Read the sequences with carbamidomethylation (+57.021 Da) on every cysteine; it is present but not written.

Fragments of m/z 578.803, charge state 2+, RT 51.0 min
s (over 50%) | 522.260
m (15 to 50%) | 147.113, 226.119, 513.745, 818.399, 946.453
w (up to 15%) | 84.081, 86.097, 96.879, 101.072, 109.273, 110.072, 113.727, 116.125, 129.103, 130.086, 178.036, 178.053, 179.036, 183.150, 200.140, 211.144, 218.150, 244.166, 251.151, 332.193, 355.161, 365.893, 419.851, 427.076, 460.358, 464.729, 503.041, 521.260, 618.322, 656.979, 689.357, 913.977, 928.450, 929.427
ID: LPQEANTANAK, firm, 99%
Modified residues: none
Chemical formula: C48H81N15O18
Calculated monoisotopic mass: 1155.5884 Da
Intensity explained: 73%
Backbone bonds with an ion: 8 of 10
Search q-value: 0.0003
Neutral mass: 1155.591 Da
Stretches of unproven order: N6-A8
Ions assigned: y1 = 147.113, y2 = 218.150, y3 = 332.193, y6 = 618.322, y7 = 689.357, y8 = 818.399, y9 = 946.453, y10++ = 522.260, b2 = 211.144, y1-H2O = 129.103, y1-NH3 = 130.086, y2-H2O = 200.140, y9-H2O = 928.450, y9-NH3 = 929.427, y9-H2O++ = 464.729, y10-NH3++ = 513.745, a2 = 183.150, internal PQ = 226.119, internal PQE = 355.161, imm. K-NH3 = 84.081, imm. L/I = 86.097, imm. Q = 101.072

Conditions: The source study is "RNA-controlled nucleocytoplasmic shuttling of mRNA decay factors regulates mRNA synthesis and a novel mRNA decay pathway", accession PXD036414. Sample from Saccharomyces cerevisiae. Recorded for this sample: treatment: anti-FLAG pull-down (bait Xrn1-FLAG); extract: SDS-PAGE in-gel tryptic digest. Enzyme used for proteolysis: trypsin. Instrument = Q Exactive; fragmentation = HCD.